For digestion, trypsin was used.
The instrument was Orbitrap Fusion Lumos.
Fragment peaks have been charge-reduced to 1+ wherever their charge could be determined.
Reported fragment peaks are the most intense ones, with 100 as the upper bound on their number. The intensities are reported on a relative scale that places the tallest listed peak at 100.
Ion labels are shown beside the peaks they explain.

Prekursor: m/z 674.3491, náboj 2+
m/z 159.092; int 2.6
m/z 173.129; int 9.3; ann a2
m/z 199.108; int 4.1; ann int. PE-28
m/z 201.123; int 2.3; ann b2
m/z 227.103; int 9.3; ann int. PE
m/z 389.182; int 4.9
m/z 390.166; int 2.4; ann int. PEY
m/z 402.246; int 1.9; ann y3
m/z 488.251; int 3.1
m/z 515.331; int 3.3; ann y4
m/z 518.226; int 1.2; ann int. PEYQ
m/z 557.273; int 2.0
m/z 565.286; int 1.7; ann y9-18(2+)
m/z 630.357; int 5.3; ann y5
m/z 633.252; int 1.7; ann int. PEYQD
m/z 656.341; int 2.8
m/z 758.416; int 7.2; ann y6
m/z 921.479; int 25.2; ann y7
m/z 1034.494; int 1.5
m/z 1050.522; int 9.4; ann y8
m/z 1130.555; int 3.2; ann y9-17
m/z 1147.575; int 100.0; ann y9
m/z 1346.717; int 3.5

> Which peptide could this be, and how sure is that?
{"SIPEYQDINLR": "99%"}